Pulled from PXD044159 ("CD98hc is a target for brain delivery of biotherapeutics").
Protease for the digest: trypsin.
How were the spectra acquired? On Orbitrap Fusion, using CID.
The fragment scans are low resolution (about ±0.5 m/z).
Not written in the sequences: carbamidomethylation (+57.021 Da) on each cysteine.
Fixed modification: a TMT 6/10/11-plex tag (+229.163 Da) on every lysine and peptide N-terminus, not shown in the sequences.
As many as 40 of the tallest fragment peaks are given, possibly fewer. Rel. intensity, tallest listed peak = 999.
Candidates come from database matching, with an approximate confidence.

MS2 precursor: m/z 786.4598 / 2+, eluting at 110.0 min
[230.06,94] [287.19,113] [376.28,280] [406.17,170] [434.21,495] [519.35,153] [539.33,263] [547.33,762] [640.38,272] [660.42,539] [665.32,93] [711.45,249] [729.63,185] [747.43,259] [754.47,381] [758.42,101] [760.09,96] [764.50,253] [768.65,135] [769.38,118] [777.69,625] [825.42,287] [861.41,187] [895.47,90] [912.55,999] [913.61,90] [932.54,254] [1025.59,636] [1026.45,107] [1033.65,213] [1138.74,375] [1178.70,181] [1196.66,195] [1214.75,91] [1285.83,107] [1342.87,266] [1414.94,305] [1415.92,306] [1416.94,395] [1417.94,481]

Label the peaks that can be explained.
912.55 = y6, 547.33 = b3, 1025.59 = y7, 777.69 = precursor-H2O 2+, 660.42 = b4, 434.21 = b2, 1138.74 = y8, 825.42 = y5, 376.28 = y1, 640.38 = y3, 539.33 = y2, 747.43 = b5, 932.54 = b7, 711.45 = y4, 1033.65 = b8, 1196.66 = b9, 861.41 = b6, 1178.70 = b9-H2O, 406.17 = a2, 519.35 = a3, 287.19 = b1, 1285.83 = y9, 1026.45 = y7 13C, 895.47 = y6-NH3, 913.61 = y6 13C

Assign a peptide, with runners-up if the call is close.
1) GFIISNATYK (confidence 0.99)

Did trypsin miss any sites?
None were missed.